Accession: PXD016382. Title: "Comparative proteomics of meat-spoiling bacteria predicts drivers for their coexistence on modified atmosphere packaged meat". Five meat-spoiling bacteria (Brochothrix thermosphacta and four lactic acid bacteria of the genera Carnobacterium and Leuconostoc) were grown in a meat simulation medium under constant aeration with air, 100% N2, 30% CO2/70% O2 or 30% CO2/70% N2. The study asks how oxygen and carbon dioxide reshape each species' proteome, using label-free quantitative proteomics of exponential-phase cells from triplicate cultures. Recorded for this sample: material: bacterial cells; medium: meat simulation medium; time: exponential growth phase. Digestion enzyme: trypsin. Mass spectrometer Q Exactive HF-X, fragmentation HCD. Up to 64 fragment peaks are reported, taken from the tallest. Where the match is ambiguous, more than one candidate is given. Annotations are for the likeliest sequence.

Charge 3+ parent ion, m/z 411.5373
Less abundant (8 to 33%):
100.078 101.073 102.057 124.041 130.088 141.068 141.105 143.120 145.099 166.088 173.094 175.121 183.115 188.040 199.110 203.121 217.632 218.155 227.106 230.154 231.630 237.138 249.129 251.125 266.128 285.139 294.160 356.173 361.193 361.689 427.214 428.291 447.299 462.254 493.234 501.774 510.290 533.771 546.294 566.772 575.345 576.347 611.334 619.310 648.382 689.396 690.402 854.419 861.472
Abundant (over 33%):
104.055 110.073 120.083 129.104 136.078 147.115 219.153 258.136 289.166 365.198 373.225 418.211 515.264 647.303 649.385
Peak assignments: immonium E = 102.057; immonium H = 110.073; immonium F = 120.083; immonium Y = 136.078; y1 = 175.121; y5-H2O(2+) = 249.129; y5(2+) = 258.136; b2 = 285.139; y3 = 289.166; b3 = 356.173; y4 = 418.211; b4 = 427.214; y5 = 515.264; a6 = 619.310; b6 = 647.303
Sequence: HFAAYGAPEGGR
ID confidence: almost certain, 99%
PTMs: none; Theoretical neutral mass: 1231.5734 Da; Error: +13.5 ppm; Share of listed intensity explained: 38%; Bonds covered: 8 of 11; Residues the ladder does not order: H1-F2, Y5-G6
Further peaks fit a co-eluting peptide: VHGAPLGM[Oxidation]DGIEATKK [z=4] - y1 = 147.115; b2 = 237.138; b3 = 294.160; b4 = 365.198; y4 = 447.299; b5 = 462.254; y5 = 576.347